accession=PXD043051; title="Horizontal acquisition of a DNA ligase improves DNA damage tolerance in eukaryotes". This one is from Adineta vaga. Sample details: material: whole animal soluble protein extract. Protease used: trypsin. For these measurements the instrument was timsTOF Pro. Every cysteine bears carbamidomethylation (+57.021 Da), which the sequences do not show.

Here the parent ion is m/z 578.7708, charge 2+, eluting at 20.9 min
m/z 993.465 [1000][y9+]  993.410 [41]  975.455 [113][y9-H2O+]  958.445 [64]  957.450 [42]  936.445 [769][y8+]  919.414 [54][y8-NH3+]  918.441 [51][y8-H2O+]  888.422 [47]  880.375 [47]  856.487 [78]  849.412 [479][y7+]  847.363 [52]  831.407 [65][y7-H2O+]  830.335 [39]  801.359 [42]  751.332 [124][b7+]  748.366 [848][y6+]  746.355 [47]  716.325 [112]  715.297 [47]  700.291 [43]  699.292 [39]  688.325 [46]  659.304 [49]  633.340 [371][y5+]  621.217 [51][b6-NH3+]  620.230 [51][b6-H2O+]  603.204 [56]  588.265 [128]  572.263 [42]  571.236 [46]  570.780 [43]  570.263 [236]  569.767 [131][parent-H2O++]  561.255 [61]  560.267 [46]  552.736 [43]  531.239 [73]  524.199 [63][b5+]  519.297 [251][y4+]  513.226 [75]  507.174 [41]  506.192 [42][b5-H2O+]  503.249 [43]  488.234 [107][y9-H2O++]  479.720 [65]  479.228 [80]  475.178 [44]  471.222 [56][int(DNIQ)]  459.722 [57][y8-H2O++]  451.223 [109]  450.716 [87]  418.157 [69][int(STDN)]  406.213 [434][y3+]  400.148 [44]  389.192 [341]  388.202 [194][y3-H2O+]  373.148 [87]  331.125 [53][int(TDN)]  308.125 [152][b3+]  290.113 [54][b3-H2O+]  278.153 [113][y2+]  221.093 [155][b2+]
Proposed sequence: YGSTDNIQMK
Estimated probability: 99%
Other contenders: nothing close
Modified residues: none
Formula: C48H77N13O18S
Calculated mass: 1155.5230 Da
Mass error: +3.5 ppm
Explained intensity: 69%
Bonds covered: 8 of 9
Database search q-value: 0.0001
Measured neutral mass: 1155.527 Da